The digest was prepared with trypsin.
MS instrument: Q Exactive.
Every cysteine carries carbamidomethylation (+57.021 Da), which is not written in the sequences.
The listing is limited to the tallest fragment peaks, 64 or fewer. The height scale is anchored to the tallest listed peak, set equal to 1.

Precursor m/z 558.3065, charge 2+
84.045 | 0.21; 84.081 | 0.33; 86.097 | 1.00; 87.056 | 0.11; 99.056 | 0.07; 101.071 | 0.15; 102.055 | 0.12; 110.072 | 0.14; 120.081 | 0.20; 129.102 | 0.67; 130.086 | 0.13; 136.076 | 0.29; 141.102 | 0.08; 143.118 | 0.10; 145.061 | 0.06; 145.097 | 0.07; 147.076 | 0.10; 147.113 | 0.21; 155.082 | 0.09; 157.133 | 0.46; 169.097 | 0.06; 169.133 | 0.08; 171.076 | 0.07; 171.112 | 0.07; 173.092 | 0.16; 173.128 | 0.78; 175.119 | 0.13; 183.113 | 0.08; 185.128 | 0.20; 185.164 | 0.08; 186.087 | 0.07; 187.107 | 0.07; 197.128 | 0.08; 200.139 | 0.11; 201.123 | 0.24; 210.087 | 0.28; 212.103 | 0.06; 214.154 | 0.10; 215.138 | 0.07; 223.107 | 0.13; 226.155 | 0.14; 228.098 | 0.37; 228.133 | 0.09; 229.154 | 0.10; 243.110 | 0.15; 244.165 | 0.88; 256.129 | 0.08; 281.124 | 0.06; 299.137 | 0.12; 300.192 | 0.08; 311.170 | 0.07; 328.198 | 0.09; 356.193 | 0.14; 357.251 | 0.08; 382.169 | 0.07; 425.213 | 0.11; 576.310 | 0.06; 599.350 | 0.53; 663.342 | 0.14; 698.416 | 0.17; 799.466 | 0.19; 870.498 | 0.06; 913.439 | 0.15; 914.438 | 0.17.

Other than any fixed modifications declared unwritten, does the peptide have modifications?
Nope.

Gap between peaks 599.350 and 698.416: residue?
Peak-to-peak difference 99.066; matches valine (V), residue mass 99.068.

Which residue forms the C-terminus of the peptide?
The residue is lysine (K).

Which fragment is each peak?
  84.081 imm(K-NH3)
  86.097 imm(L/I)
  129.102 y1-H2O
  130.086 y1-NH3
  145.061 b2
  147.113 y1
  186.087 internal GGA
  226.155 y2-H2O
  228.098 b3-H2O
  243.110 internal GGGA
  244.165 y2
  299.137 b4-H2O
  357.251 y3
  599.350 y7
  698.416 y8
  799.466 y9
  870.498 y10

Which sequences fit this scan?
GSTATVGGGALPK
How sure: secure, 99%